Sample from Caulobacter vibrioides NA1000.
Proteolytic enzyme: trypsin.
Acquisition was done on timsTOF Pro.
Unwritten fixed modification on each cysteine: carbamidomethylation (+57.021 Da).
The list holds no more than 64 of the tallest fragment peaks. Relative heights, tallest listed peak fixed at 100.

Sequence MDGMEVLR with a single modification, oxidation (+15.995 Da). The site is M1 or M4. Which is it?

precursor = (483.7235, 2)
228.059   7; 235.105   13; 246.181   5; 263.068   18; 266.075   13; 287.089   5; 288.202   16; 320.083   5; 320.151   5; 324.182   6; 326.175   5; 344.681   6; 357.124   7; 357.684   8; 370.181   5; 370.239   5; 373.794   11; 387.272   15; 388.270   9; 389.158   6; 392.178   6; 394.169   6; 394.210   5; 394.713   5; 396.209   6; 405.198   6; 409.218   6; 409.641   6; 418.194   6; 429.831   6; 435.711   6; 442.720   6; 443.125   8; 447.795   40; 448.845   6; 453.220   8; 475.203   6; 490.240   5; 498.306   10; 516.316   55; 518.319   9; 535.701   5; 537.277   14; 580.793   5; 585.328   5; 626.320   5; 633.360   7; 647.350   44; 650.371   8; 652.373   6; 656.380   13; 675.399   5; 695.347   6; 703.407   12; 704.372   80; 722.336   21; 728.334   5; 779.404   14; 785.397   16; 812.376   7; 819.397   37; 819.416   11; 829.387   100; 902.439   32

Checked against y5 at 647.350, y6 at 704.372 and y7 at 819.397: M1 fits, no fit for M4. Position of the modification: M1. Written out: M(+15.99)DGMEVLR.

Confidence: confident
Peak assignments: 288.202 y2 | 387.272 y3 | 516.316 y4 | 647.350 y5 | 324.182 y5^2 | 704.372 y6 | 819.397 y7 | 263.068 b2 | 370.239 y3-17 | 498.306 y4-18 | 475.203 parent-17^2